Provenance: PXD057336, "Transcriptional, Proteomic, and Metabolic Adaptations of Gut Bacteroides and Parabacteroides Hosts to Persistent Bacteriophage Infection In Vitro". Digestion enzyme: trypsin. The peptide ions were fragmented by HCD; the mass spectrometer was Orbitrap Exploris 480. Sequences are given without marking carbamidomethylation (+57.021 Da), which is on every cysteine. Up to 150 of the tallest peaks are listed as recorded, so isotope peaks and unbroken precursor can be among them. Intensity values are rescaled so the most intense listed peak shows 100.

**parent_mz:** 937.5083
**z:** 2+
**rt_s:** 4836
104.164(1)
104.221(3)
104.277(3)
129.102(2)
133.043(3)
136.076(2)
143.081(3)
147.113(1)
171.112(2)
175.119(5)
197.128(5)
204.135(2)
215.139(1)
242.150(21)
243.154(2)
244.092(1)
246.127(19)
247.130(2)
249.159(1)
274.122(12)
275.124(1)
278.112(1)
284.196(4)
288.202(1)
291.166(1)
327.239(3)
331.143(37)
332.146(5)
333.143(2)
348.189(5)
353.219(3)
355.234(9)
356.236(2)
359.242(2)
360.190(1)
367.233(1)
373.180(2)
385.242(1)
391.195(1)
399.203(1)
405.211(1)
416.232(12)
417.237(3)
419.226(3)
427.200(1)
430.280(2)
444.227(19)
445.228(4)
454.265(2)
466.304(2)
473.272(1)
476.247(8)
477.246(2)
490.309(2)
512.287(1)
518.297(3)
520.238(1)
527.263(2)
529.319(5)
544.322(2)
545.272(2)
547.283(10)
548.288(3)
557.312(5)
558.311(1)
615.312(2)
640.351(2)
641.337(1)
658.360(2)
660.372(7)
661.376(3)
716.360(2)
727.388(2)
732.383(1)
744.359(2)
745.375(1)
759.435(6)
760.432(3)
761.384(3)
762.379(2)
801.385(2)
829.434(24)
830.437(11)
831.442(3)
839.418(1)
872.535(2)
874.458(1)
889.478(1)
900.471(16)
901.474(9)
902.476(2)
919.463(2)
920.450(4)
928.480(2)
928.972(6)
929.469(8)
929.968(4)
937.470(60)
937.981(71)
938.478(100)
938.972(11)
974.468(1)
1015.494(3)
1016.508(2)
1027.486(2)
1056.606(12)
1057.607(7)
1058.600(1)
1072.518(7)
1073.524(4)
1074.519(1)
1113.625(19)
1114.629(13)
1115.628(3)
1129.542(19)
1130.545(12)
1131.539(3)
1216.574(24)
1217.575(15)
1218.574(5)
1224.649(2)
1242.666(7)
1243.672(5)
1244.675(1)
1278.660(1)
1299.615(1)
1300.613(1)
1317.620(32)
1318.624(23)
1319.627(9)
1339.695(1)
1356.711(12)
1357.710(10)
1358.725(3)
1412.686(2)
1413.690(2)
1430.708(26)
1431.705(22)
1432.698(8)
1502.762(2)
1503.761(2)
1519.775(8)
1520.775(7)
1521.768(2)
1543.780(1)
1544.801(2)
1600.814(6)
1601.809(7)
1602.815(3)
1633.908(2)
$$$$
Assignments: 129.102 is y1-H2O | 136.076 is imm(Y) | 143.081 is b2 | 147.113 is y1 | 204.135 is y2 | 242.150 is b3 | 243.154 is b3 13C | 284.196 is internal AVL | 291.166 is y3 | 327.239 is a4 | 348.189 is y4 | 355.234 is b4 | 356.236 is b4 13C | 391.195 is internal LYN | 419.226 is y5 | 476.247 is y6 | 477.246 is y6 13C | 518.297 is b5 | 520.238 is internal LYNE | 547.283 is y7 | 548.288 is y7 13C | 557.312 is y13(2+) | 615.312 is b6-NH3 | 660.372 is y8 | 661.376 is y8 13C | 744.359 is b7-NH3 | 759.435 is y9 | 760.432 is y9 13C | 761.384 is b7 | 801.385 is b8-NH3 | 1056.606 is y12 | 1057.607 is y12 13C | 1113.625 is y13 | 1114.629 is y13 13C | 1115.628 is y13 13C2 | 1224.649 is y14-H2O | 1242.666 is y14 | 1243.672 is y14 13C | 1244.675 is y14 13C2 | 1339.695 is y15-NH3 | 1356.711 is y15 | 1357.710 is y15 13C | 1502.762 is y16-NH3 | 1503.761 is y16-NH3 13C | 1519.775 is y16 | 1520.775 is y16 13C | 1521.768 is y16 13C2
Sequence: AAVLYNEGPSLVIAGAGSGK (near certain)
Theoretical neutral mass: 1872.9945 Da; Matched intensity: 23%; Bond coverage: 16 of 19; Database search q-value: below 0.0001; Order taken from the database: P9-L11
Looks chimeric with: CIGILTSGGDAPGMNAAIR, charge 2, m/z 937.46; its peaks: 175.119 is y1 | 274.122 is b2 | 288.202 is y2 | 331.143 is b3 | 359.242 is y3 | 430.280 is y4 | 444.227 is b4 | 544.322 is y5 | 658.360 is b6 | 732.383 is y7 | 829.434 is y8 | 900.471 is y9 | 1015.494 is y10 | 1072.518 is y11 | 1129.542 is y12 | 1216.574 is y13 | 1317.620 is y14 | 1430.708 is y15 | 1543.780 is y16 | 1600.814 is y17